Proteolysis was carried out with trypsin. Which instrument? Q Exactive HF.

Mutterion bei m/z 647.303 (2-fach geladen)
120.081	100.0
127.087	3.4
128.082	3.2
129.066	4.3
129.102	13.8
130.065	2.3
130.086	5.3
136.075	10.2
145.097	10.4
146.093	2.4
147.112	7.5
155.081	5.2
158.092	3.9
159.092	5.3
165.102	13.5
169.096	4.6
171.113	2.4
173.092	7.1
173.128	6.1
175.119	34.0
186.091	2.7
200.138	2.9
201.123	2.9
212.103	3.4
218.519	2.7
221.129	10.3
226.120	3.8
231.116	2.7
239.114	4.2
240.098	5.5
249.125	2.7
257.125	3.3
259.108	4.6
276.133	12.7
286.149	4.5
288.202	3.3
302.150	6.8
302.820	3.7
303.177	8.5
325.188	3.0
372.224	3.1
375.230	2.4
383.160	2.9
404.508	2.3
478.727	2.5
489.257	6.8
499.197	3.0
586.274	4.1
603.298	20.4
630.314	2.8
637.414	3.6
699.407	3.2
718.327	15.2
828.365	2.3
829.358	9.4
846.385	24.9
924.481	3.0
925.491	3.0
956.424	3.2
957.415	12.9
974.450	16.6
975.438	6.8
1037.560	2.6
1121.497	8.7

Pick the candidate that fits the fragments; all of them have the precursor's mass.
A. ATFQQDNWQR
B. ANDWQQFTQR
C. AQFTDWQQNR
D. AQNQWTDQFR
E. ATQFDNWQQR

Option A, ATFQQDNWQR. Count of matched b and y ions: 8 for A, 2 for B, 2 for C, 1 for D and 5 for E.

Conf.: 99%
Peak annotations: 120.08 -> imm F; 175.12 -> y1; 846.39 -> y6; 603.30 -> y4; 974.45 -> y7; 718.33 -> y5; 957.42 -> y7-NH3; 276.13 -> FQ internal; 145.10 -> a2; 221.13 -> TF-CO internal; 829.36 -> y6-NH3; 303.18 -> y2; 173.09 -> b2; 302.15 -> b3-H2O; 489.26 -> y3; 159.09 -> imm W; 155.08 -> b2-H2O; 286.15 -> y2-NH3; 586.27 -> y4-NH3; 158.09 -> y1-NH3; 257.13 -> QQ internal; 956.42 -> y7-H2O; 249.13 -> TF internal